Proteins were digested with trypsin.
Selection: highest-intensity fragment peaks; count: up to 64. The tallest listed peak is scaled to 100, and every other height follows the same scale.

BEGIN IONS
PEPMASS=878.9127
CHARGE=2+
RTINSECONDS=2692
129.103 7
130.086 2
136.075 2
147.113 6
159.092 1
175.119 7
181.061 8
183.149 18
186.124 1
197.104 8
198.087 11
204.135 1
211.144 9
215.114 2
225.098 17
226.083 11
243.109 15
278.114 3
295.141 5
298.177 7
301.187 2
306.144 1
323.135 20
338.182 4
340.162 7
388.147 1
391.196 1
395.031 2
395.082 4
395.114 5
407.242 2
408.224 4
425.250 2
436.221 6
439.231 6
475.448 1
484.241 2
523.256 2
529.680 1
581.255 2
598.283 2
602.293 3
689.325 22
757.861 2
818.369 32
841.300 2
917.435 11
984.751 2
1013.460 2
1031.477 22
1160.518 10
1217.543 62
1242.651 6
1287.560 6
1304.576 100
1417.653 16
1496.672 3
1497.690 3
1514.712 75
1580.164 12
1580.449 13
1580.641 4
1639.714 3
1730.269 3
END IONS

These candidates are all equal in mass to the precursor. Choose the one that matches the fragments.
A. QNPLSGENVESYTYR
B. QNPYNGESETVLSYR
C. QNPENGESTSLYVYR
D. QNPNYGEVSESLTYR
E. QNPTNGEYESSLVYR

A; QNPLSGENVESYTYR. For the b and y ions, the match counts are 16 for A, 7 for B, 7 for C, 8 for D and 7 for E.

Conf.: 99%
Fragment matches:
136.08 immonium Y
175.12 y1+
183.15 int(PL-CO)
211.14 int(PL)
215.11 a2+
225.10 b2-H2O+
226.08 b2-NH3+
243.11 b2+
298.18 int(PLS)
323.14 b3-NH3+
338.18 y2+
340.16 b3+
388.15 int(SGEN)
436.22 b4-NH3+
439.23 y3+
484.24 int(PLSGE)
523.26 b5-NH3+
598.28 int(PLSGEN)
602.29 y4+
689.33 y5+
757.86 y13++
818.37 y6+
917.44 y7+
1013.46 y8-H2O+
1031.48 y8+
1160.52 y9+
1217.54 y10+
1287.56 y11-NH3+
1304.58 y11+
1417.65 y12+
1497.69 y13-NH3+
1514.71 y13+